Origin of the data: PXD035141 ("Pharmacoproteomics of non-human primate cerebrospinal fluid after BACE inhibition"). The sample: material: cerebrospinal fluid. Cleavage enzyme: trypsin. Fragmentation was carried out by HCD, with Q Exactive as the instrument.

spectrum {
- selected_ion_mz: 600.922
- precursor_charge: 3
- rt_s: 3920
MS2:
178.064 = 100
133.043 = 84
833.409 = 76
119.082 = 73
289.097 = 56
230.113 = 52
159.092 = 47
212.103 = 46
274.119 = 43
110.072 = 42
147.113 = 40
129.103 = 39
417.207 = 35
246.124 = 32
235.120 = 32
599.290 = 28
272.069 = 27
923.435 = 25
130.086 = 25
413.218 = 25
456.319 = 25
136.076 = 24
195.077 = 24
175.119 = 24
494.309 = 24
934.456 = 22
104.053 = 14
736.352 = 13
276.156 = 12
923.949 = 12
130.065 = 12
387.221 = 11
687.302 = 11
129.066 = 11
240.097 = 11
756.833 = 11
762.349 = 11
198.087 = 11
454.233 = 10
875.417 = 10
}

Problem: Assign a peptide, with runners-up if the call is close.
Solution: C(cam)QSWSSMTPHWHEK
Est. probability: 0.99

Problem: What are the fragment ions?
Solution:
104.05 Imm-M
110.07 Imm-H
129.10 y1-H2O
130.09 y1-NH3
133.04 a1
147.11 y1
159.09 Imm-W
235.12 internal-PH
246.12 internal-SW-CO
272.07 b2-NH3
274.12 internal-SW
276.16 y2
289.10 b2
413.22 y3
417.21 y6++
599.29 y4
687.30 internal-PHWHE
736.35 y5
756.83 y12++
833.41 y6
934.46 y7

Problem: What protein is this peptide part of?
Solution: Plasminogen (PLG, P12545), residues 398 to 411.

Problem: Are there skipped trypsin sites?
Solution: It has none.

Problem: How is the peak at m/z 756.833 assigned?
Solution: The signal at m/z 756.833 corresponds to y12++, namely the last 12 residues (SWSSMTPHWHEK), charge 2+.